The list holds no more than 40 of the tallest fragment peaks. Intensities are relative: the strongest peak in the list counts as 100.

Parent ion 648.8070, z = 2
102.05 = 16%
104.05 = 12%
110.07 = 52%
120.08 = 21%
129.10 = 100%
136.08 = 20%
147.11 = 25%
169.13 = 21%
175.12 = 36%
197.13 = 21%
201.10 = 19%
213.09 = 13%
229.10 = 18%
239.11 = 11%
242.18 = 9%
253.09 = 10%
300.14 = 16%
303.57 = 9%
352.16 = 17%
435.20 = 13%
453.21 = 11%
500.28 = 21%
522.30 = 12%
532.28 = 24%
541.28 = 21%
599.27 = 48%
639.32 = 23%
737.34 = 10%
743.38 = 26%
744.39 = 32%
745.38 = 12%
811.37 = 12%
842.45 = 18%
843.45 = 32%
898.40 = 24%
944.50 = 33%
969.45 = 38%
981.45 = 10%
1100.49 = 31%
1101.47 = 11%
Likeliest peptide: VPMASC[+71.0371]DFSIR (confidence 99%)
Chemical formula: C55H89N15O17S2
Calculated monoisotopic mass: 1295.6002 Da
Error: -0.6 ppm
Intensity explained: 32%
Bonds covered: 7 of 10
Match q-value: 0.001
From protein: Lysosomal acid glucosylceramidase (GBA1, Q2KHZ8)
Location: 160-170
Residues the ladder does not order: C6-D7, F8-I10
Identified fragments:
| m/z | ion |
|---|---|
| 175.12 | y1 |
| 522.30 | y4 |
| 811.37 | y6 |
| 898.40 | y7 |
| 969.45 | y8 |
| 1100.49 | y9 |
| 599.27 | y10^2 |
| 197.13 | b2 |
| 169.13 | a2 |
| 300.14 | int. PMA |
| 104.05 | immonium M |
| 120.08 | immonium F |
Further peaks fit a co-eluting peptide: VDHTVGWPLDR (2+, m/z 647.83): b3 352.16, b4 453.21, y4 500.28, y6 743.38, y7 842.45

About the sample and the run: Organism of origin: Bos taurus. Conditions of this sample: strain: German Holstein; material: kidney cortex and medulla; medium: total mixed ration, 15% crude protein. The peptides come from proteins digested with trypsin. What were the spectra measured on? Q Exactive HF.